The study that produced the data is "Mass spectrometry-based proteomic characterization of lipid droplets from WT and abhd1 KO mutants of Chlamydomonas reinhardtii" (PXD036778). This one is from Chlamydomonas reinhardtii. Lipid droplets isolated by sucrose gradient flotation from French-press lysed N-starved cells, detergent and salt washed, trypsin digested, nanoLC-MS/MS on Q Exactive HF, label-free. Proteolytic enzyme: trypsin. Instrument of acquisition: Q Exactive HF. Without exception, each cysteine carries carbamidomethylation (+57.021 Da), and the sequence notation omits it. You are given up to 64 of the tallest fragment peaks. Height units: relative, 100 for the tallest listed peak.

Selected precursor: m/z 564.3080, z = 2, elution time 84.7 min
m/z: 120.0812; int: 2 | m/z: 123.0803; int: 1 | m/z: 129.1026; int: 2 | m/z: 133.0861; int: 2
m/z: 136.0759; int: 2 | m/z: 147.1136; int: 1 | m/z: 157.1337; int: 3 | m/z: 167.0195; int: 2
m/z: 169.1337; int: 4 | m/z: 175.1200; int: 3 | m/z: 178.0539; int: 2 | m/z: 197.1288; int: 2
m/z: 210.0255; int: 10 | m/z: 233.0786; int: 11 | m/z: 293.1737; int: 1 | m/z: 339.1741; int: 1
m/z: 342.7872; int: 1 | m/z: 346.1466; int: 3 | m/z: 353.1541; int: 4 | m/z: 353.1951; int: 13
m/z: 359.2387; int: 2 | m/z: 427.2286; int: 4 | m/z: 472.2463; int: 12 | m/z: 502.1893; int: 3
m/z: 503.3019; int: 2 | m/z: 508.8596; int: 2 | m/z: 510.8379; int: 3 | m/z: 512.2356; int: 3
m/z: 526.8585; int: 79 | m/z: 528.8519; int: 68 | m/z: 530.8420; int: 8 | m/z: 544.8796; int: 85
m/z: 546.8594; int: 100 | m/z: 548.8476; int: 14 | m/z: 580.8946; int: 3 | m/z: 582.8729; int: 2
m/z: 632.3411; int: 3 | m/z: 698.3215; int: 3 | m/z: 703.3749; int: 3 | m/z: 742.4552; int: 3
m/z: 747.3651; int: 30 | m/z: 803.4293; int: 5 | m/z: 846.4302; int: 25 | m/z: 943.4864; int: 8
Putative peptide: ALPVDEAWVK
Probability correct: 99%
Modifications: none
Formula: C53H82N12O15
Explained intensity: 16%
Taxon: Chlamydomonas reinhardtii
Marked peaks: 147.1136 is y1, 503.3019 is y4, 632.3411 is y5, 747.3651 is y6, 846.4302 is y7, 943.4864 is y8, 472.2463 is y8 2+, 129.1026 is y1-H2O, 157.1337 is a2